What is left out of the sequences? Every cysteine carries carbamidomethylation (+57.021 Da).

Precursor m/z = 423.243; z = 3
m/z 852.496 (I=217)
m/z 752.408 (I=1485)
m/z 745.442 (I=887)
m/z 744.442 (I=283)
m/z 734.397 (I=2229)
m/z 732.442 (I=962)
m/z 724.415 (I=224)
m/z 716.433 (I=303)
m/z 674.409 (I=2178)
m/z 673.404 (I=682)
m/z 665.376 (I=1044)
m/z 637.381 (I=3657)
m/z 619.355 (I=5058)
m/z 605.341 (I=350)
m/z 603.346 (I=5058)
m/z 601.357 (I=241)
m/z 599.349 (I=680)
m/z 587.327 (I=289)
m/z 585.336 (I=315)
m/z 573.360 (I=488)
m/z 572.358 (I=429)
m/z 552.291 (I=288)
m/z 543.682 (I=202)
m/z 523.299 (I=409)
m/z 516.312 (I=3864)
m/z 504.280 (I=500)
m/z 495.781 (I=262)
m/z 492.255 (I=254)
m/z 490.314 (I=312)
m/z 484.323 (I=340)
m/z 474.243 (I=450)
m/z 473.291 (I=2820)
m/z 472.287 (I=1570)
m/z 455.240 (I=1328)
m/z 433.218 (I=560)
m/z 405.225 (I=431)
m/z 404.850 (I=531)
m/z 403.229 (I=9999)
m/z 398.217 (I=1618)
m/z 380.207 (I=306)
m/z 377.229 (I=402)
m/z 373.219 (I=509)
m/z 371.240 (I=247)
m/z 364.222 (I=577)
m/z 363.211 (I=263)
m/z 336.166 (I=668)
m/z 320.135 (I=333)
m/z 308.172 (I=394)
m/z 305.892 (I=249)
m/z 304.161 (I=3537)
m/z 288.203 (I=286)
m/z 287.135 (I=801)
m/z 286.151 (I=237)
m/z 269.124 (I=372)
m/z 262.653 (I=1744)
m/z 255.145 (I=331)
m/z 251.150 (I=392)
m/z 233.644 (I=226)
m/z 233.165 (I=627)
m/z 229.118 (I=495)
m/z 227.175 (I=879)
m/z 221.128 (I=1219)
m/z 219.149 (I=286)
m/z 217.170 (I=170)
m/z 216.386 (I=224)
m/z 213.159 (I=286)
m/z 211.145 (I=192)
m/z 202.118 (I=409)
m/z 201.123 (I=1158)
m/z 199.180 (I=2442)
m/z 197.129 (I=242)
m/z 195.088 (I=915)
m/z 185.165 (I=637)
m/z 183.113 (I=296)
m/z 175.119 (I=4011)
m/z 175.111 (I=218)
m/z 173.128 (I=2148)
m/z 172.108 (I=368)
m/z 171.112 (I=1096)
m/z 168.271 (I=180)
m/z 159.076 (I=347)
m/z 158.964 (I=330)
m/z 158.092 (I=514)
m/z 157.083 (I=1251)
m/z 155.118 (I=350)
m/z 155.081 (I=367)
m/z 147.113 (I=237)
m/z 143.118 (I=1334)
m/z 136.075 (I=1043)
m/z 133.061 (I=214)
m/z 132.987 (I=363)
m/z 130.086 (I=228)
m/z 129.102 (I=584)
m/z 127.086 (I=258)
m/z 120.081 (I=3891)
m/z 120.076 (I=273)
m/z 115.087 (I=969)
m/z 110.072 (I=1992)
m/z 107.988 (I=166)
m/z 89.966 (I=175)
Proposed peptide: FLHGPLSLVER
Conf.: very high
Cleavages seen: 9 of 10 | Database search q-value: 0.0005 | Protein match: UDP-glucuronosyltransferase (NCAV_1269, A0A2K5AS08) | Protein positions: 134-144 | Precursor neutral mass: 1266.707 Da
Fragment annotation:
175.119: y1
304.161: y2
403.229: y3
202.118: y3 2+
516.312: y4
603.346: y5
716.433: y6
504.280: y9 2+
398.217: b3
455.240: b4
552.291: b5
665.376: b6
752.408: b7
158.092: y1-NH3
286.151: y2-H2O
287.135: y2-NH3
585.336: y5-H2O
852.496: y8-H2O
380.207: b3-H2O
734.397: b7-H2O
233.165: a2
637.381: a6
724.415: a7
127.086: internal-GP-CO
155.081: internal-GP
173.128: internal-LS-CO
183.113: internal-LS-H2O
185.165: internal-LV-CO
195.088: internal-HG
201.123: internal-LS
211.145: internal-PL
213.159: internal-LV
229.118: internal-VE
251.150: internal-LH
308.172: internal-LHG
405.225: internal-LHGP
110.072: Imm-H
120.081: Imm-F

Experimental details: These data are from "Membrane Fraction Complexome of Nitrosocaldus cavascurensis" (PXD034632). The sample analysed here came from Candidatus Nitrosocaldus cavascurensis. Digestion enzyme: trypsin. Acquired on Q Exactive HF. Fragment peaks have been charge-reduced to 1+ wherever their charge could be determined.